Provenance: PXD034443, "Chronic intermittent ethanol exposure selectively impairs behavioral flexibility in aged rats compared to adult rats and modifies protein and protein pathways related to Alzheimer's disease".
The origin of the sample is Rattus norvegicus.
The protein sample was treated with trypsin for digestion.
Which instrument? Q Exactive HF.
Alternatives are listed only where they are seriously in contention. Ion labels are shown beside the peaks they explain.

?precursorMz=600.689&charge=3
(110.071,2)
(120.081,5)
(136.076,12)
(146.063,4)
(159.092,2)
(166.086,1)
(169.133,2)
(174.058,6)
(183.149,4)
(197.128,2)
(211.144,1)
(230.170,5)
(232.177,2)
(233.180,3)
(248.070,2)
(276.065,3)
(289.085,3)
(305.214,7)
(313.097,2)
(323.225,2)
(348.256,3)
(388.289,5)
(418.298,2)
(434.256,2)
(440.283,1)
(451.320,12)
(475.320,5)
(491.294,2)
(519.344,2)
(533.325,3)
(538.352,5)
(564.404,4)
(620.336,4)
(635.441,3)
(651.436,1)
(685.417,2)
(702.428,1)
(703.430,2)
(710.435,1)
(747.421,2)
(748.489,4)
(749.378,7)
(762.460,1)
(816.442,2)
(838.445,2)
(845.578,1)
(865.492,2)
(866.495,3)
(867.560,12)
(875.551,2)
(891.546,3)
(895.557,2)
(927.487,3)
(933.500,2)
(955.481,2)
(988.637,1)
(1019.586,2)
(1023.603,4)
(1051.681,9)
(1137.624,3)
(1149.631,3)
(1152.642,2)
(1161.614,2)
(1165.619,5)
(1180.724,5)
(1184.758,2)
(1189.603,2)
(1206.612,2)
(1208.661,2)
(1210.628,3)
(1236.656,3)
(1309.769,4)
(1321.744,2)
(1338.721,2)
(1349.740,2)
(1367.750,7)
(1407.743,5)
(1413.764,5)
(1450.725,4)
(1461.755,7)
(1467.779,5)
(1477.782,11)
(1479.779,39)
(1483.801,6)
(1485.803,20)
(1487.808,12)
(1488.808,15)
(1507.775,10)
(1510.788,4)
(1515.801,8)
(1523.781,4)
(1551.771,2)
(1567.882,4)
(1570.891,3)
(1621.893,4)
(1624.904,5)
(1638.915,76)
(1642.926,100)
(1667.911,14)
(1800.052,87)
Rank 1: not identified